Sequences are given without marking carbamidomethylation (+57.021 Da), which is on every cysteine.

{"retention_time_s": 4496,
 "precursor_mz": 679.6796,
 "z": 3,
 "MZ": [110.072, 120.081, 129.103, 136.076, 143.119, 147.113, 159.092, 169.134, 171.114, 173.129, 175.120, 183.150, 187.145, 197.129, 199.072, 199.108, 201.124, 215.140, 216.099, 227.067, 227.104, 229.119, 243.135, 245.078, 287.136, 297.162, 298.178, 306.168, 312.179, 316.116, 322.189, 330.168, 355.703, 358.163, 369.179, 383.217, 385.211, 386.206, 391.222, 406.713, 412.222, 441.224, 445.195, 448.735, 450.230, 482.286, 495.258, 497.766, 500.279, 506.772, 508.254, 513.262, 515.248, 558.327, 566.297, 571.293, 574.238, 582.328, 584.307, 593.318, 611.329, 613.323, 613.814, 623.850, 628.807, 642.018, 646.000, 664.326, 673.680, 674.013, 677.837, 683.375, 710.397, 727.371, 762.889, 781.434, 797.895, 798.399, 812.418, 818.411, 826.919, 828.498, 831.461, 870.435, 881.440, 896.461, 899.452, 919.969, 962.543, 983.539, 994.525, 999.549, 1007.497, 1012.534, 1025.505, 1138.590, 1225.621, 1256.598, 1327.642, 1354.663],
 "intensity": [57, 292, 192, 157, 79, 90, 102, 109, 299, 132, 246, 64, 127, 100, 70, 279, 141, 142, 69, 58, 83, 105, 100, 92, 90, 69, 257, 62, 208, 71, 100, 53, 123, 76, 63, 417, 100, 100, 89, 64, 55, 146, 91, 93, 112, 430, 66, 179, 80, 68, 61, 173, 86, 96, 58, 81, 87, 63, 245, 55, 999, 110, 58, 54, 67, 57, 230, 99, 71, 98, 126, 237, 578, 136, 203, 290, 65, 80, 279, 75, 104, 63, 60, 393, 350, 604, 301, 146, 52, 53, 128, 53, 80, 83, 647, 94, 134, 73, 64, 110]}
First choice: TPVSQAVESIEDAVEVAHR
Match confidence: medium
Could also be: PTVSQAVESIEDAVEVAHR (very low)
Two adjacent residues could be the other way round.
Annotated peaks (best match): 110.072 [immonium H], 169.134 [PV-CO internal], 171.114 [a2], 173.129 [SI-CO internal], 175.120 [y1], 197.129 [PV internal], 199.108 [b2], 201.124 [SI internal], 215.140 [IE-CO internal], 216.099 [SQ internal], 227.067 [ED-H2O internal], 229.119 [VE internal], 243.135 [IE internal], 245.078 [ED internal], 287.136 [SQA internal], 297.162 [y5-H2O²⁺], 298.178 [b3], 306.168 [y5²⁺], 312.179 [y2], 316.116 [EDA internal], 330.168 [ESI internal], 355.703 [y6²⁺], 358.163 [IED internal], 383.217 [y3], 385.211 [b4], 386.206 [VSQA internal], 391.222 [y7²⁺], 412.222 [PVSQ internal], 445.195 [SIED internal], 448.735 [y8²⁺], 482.286 [y4], 495.258 [b5-H2O], 566.297 [b6-H2O], 582.328 [PVSQAV internal], 584.307 [b6], 593.318 [y5-H2O], 611.329 [y5], 646.000 [y18³⁺], 673.680 [parent-H2O³⁺], 674.013 [parent-NH3³⁺], 677.837 [y12²⁺], 683.375 [b7], 710.397 [y6], 727.371 [y13²⁺], 762.889 [y14²⁺], 781.434 [y7], 812.418 [b8], 818.411 [y15-NH3²⁺], 826.919 [y15²⁺], 870.435 [y16²⁺], 881.440 [b9-H2O], 896.461 [y8], 899.452 [b9], 919.969 [y17²⁺], 994.525 [b10-H2O], 1007.497 [y9-H2O], 1012.534 [b10], 1025.505 [y9], 1138.590 [y10], 1225.621 [y11], 1256.598 [b12], 1327.642 [b13], 1354.663 [y12]

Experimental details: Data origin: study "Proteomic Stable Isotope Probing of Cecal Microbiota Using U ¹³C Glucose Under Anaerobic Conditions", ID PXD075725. The proteins were cleaved with trypsin. Acquisition: HCD on Orbitrap Fusion Lumos.